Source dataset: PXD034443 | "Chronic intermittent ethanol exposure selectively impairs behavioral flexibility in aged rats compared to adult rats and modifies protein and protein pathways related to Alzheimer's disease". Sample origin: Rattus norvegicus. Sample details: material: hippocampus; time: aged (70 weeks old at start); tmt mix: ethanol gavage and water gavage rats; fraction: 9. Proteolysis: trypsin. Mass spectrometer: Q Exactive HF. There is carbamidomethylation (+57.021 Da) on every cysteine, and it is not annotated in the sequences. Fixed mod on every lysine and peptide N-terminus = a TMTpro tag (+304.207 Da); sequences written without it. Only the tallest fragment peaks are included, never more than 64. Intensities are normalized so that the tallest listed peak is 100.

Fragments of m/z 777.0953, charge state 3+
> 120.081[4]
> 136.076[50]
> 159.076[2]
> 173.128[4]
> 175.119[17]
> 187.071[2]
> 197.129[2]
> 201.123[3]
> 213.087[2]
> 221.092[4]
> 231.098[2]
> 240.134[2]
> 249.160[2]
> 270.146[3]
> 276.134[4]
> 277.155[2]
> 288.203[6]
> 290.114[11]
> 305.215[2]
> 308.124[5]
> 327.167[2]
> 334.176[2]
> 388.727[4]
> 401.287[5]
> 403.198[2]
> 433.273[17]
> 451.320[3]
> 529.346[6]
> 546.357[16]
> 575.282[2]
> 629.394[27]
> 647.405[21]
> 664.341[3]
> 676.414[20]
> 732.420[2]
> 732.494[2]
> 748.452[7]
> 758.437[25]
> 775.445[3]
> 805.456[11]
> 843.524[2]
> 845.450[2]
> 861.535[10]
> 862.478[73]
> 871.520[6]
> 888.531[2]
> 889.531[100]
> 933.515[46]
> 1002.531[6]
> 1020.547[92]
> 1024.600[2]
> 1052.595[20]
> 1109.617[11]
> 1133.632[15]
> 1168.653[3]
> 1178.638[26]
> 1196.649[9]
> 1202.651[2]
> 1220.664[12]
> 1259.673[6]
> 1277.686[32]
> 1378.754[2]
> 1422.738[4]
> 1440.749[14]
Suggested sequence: QLTEIYGSLSAGEFQLIR
Match confidence: 99%
Also possible: n/a
Mods: only the fixed ones | Formula: C99[13C]7H170N24[15N]2O32 | Theoretical neutral mass: 2328.2650 Da | Mass error: -0.4 ppm | Backbone bonds with an ion: 16 of 17
Ion assignments:
| m/z | ion |
|---|---|
| 120.081 | immonium F |
| 136.076 | immonium Y |
| 159.076 | SA internal |
| 173.128 | SL-CO internal |
| 175.119 | y1 |
| 187.071 | GE internal |
| 201.123 | SL internal |
| 213.087 | TE-H2O internal |
| 221.092 | YG internal |
| 231.098 | TE internal |
| 249.160 | IY-CO internal |
| 276.134 | FQ internal |
| 277.155 | IY internal |
| 288.203 | y2 |
| 290.114 | YGS-H2O internal |
| 305.215 | tag ion |
| 308.124 | YGS internal |
| 334.176 | IYG internal |
| 401.287 | y3 |
| 433.273 | b1 |
| 529.346 | y4 |
| 546.357 | b2 |
| 629.394 | b3-H2O |
| 647.405 | b3 |
| 676.414 | y5 |
| 758.437 | b4-H2O |
| 805.456 | y6 |
| 845.450 | y7-NH3 |
| 861.535 | a5 |
| 862.478 | y7 |
| 871.520 | b5-H2O |
| 889.531 | b5 |
| 933.515 | y8 |
| 1002.531 | y9-H2O |
| 1020.547 | y9 |
| 1024.600 | a6 |
| 1052.595 | b6 |
| 1109.617 | b7 |
| 1133.632 | y10 |
| 1168.653 | a8 |
| 1178.638 | b8-H2O |
| 1196.649 | b8 |
| 1202.651 | y11-H2O |
| 1220.664 | y11 |
| 1259.673 | y12-H2O |
| 1277.686 | y12 |
| 1378.754 | b10-H2O |
| 1422.738 | y13-H2O |
| 1440.749 | y13 |